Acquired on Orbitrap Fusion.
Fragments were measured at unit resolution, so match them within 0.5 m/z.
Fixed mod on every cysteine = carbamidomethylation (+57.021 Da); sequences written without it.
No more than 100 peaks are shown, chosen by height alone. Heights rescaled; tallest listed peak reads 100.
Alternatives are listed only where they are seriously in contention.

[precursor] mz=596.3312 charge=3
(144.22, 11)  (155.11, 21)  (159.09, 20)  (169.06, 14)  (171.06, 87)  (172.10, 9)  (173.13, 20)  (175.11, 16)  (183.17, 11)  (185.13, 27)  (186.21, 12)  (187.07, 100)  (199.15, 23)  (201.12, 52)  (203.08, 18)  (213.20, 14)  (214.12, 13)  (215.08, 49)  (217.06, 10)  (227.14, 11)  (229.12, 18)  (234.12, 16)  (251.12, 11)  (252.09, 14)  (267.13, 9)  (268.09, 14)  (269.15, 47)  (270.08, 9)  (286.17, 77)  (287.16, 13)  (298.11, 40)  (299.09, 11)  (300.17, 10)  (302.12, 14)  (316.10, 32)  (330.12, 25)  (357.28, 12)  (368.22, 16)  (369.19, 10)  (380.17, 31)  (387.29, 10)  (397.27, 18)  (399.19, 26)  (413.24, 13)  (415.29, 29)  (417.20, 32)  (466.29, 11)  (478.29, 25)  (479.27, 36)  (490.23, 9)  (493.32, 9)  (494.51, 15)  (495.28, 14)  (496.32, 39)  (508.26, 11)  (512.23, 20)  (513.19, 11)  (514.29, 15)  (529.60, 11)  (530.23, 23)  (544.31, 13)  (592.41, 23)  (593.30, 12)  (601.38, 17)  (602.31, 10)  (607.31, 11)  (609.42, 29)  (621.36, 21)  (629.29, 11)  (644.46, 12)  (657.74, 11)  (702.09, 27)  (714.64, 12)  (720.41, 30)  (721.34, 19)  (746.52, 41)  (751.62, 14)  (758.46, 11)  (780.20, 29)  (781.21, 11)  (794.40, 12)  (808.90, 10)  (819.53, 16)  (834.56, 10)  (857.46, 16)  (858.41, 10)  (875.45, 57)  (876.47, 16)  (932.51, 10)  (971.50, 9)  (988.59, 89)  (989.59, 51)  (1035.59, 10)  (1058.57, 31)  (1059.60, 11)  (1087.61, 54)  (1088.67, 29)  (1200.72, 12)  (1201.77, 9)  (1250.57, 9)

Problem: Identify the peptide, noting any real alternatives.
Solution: {"GLDVDSLVIEHIQVNK(+8.01)": "99%"}

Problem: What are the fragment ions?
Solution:
- 155.11: y1
- 171.06: b2
- 269.15: y2
- 286.17: b3
- 368.22: y3
- 478.29: y4-H2O
- 479.27: y4-NH3
- 496.32: y4
- 544.31: y9^2
- 609.42: y5
- 644.46: y11^2
- 702.09: y12^2
- 746.52: y6
- 751.62: y13^2
- 857.46: y7-H2O
- 858.41: y7-H2O isotope
- 875.45: y7
- 876.47: y7 isotope
- 988.59: y8
- 989.59: y8 isotope
- 1087.61: y9
- 1088.67: y9 isotope
- 1200.72: y10
- 1201.77: y10 isotope

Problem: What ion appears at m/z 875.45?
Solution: What appears at m/z 875.45 is y7, namely the last 7 residues (EHIQVNK), charge 1+.

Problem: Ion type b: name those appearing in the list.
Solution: b2 and b3.

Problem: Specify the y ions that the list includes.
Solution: y1, y2, y3, y4, y5, y6, y7, y8, y9, y10, y11, y12 and y13.